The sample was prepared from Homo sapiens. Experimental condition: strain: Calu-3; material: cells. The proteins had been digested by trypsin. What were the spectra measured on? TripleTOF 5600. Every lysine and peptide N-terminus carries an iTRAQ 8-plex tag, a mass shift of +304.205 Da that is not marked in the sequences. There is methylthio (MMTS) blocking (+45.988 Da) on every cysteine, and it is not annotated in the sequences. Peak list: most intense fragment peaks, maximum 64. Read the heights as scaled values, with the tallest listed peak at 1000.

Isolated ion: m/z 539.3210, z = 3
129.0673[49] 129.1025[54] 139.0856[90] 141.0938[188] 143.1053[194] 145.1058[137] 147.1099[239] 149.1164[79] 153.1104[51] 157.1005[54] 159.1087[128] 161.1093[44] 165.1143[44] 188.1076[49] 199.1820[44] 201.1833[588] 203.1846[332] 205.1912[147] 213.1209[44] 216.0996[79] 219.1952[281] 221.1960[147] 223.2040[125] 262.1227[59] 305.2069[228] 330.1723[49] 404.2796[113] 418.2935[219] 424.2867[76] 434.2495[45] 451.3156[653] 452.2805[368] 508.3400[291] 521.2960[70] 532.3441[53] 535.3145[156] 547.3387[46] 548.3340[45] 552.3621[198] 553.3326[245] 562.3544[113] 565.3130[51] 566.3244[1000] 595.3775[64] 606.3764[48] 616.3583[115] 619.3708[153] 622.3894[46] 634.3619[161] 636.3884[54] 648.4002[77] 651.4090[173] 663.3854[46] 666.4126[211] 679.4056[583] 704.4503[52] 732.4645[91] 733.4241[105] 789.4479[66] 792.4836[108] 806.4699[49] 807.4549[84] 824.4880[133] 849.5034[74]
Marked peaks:
ion	m/z
y1+ +K	451.32
y2+ +T	552.36
y3+ +N	666.41
y5+ +GT	824.49
b1+ +F	452.28
b2+ +N	566.32
b3+ +I	679.41
b4+ +L	792.48
b5+ +G	849.50
y3-H2O+	648.40
y5-H2O+	806.47
y5-NH3+	807.45
a1+	424.29
a3+	651.41
Likeliest peptide: FNILGTNTK (90%)
Modified residues: only the fixed ones | Molecular formula: C59[13C]14H122N18[15N]2O20 | Theoretical neutral mass: 1614.9555 Da | Precursor mass error: -8.8 ppm | Explained intensity: 39% | Cleavages seen: 8 of 8 | Protein match: Signal transducer and activator of transcription 3 (STAT3, P40763) | Residues: 384-392 | Neutral mass: 1614.941 Da | Order not fixed by the main ion series: none